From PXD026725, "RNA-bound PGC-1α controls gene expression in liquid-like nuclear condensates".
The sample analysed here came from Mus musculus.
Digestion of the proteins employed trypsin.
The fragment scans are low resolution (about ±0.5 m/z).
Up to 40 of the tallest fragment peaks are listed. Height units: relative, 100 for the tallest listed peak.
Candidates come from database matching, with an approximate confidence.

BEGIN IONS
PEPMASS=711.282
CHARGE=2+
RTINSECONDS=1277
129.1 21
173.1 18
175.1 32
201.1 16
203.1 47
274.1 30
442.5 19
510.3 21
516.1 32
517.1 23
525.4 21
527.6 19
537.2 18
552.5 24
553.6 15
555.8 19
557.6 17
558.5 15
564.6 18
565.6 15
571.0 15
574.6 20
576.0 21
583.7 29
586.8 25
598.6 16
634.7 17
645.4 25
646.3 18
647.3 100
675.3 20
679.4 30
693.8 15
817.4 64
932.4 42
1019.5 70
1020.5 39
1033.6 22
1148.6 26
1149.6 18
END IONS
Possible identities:
* SDAESDGDEFGHR - firm, 99%
Modified residues: none
Calculated mass: 1420.5491 Da
Backbone bonds with an ion: 7 of 12
Neutral mass: 1420.549 Da
Residues the ladder does not order: S1-D2, G7-D8, F10-R13
Ions assigned:
- y1 or a2, 175.1
- b2, 203.1
- b3, 274.1
- y9^2+, 510.3
- y4, 516.1
- y10^2+, 574.6
- y5, 645.4
- y7, 817.4
- y8, 932.4
- y9, 1019.5
- y9 iso1, 1020.5
- y10, 1148.6
- y10 iso1, 1149.6